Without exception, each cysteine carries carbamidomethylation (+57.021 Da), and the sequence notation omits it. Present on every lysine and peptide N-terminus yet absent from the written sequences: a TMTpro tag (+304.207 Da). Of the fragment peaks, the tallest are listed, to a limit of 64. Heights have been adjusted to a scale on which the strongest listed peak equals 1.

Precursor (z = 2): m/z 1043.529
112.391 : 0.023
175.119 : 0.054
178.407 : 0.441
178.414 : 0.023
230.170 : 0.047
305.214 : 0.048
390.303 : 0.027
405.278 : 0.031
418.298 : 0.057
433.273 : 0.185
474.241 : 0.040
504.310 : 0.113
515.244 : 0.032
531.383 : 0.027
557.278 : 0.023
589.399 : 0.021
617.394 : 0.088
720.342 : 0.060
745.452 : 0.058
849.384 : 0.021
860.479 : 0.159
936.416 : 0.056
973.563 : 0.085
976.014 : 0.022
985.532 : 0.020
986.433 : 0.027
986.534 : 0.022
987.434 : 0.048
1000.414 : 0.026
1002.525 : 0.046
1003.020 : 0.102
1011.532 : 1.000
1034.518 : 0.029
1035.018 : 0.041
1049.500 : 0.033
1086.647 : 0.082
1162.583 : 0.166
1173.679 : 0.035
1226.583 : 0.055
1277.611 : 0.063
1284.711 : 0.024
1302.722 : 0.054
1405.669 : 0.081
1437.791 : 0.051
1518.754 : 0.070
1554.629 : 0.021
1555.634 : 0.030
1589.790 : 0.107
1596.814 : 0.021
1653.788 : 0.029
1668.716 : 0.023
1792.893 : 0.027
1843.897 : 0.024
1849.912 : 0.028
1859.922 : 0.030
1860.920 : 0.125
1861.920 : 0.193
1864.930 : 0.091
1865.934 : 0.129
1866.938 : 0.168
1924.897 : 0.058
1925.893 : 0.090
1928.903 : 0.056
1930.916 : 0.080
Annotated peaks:
* 175.119 = y1
* 474.241 = y5
* 1000.414 = y9
* 1226.583 = y11
* 1653.788 = y15
* 433.273 = b1
* 504.310 = b2
* 617.394 = b3
* 745.452 = b4
* 860.479 = b5
* 973.563 = b6
* 1086.647 = b7
* 1173.679 = b8
* 1302.722 = b9
* 557.278 = y6-CH4SO
* 720.342 = y7-CH4SO
* 849.384 = y8-CH4SO
* 936.416 = y9-CH4SO
* 1049.500 = y10-CH4SO
* 1162.583 = y11-CH4SO
* 1277.611 = y12-CH4SO
* 1405.669 = y13-CH4SO
* 1518.754 = y14-CH4SO
* 1589.790 = y15-CH4SO
* 1284.711 = b9-H2O
* 405.278 = a1
* 589.399 = a3
* 1011.532 = parent-CH4SO 2+
* 1034.518 = parent-H2O 2+
* 1035.018 = parent-NH3 2+
* 305.214 = tag ion
Proposed peptide: QALQDLLSEYM[Oxidation]GNAGR (confidence 99%)
Mods: oxidation on M11; Theoretical neutral mass: 2085.0485 Da; Cleavages seen: 11 of 15; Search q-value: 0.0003; Species: Homo sapiens; Observed mass: 2085.043 Da

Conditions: Sample source (organism): Homo sapiens. Recorded for this sample: strain: HCT116; material: cell lysate; extract: soluble fraction after 48-58 °C heat gradient; multiplexed treatments: water control, O-acetyl-ADP-ribose, ADP-ribose, nicotinamide, NAD, AMP (1 mM each). Proteolytic enzyme: trypsin. The peptide ions were fragmented by HCD; the mass spectrometer was Orbitrap Fusion Lumos.